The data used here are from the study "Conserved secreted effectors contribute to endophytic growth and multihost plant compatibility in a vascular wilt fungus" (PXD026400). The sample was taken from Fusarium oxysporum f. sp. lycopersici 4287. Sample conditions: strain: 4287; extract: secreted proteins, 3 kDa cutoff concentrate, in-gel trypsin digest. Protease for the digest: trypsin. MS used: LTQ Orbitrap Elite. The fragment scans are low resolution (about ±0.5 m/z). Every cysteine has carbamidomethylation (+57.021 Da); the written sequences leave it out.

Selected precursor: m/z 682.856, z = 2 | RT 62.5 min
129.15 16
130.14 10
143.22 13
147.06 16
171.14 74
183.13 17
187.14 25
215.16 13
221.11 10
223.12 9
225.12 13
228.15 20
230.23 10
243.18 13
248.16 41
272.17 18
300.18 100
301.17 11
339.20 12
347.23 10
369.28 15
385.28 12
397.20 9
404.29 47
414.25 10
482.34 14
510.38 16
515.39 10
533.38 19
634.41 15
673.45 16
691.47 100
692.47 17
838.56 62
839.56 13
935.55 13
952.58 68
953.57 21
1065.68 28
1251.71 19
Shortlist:
- LGELNFGTEGVTK - 99%
Calculated monoisotopic mass: 1363.6983 Da
Matched intensity: 79%
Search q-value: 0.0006
From protein: Protein ecm33 (FOXG_19035, A0A0J9WKQ5)
Protein's organism: Fusarium oxysporum
Stretches of unproven order: none
Assigned peaks:
m/z 147.06: y1+
m/z 248.16: y2+
m/z 347.23: y3+
m/z 404.29: y4+
m/z 533.38: y5+
m/z 634.41: y6+
m/z 691.47: y7+
m/z 838.56: y8+
m/z 952.58: y9+
m/z 1065.68: y10+
m/z 1251.71: y12+
m/z 171.14: b2+
m/z 300.18: b3+
m/z 129.15: y1-H2O+
m/z 230.23: y2-H2O+
m/z 515.39: y5-H2O+
m/z 673.45: y7-H2O+
m/z 935.55: y9-NH3+
m/z 510.38: b5-NH3+
m/z 143.22: a2+
m/z 272.17: a3+
m/z 385.28: a4+
m/z 692.47: y7+ 13C
m/z 839.56: y8+ 13C
m/z 953.57: y9+ 13C